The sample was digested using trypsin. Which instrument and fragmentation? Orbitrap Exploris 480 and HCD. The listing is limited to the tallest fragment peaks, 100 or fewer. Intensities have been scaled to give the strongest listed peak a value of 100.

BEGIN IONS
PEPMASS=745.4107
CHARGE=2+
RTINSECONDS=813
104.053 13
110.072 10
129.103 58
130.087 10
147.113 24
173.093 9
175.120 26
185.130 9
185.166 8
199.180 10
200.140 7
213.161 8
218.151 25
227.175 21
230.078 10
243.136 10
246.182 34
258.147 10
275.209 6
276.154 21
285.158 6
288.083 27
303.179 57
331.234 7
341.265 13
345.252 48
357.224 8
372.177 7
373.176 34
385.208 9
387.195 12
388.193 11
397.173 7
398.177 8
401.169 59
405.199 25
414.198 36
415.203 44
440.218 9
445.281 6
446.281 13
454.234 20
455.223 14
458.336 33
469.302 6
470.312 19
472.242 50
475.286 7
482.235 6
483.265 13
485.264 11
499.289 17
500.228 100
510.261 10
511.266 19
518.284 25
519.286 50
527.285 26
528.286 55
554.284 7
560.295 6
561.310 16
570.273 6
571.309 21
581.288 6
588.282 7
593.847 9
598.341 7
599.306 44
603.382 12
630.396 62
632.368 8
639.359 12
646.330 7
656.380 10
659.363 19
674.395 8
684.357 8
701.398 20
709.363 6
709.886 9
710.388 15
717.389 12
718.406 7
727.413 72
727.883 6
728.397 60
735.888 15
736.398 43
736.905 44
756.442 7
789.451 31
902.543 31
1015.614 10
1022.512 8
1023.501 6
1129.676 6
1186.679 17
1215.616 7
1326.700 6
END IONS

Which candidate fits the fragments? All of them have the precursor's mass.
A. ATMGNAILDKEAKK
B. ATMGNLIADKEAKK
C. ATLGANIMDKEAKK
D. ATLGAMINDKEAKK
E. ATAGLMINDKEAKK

B

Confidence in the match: 99%
Marked peaks: 129.103 (y1-H2O), 736.905 (precursor-NH3++), 599.306 (b12-H2O++), 736.398 (precursor-H2O++), 789.451 (y7), 902.543 (y8), 147.113 (y1), 659.363 (y12++), 1186.679 (y11), 710.388 (y13++ 13C), 104.053 (M immonium), 603.382 (y5), 1015.614 (y9), 130.087 (y1-NH3), 593.847 (y11++), 709.886 (y13++), 173.093 (b2), 1215.616 (b12), 475.286 (y4), 588.282 (b6), 718.406 (y6), 570.273 (b6-H2O), 1129.676 (y10), 275.209 (y2)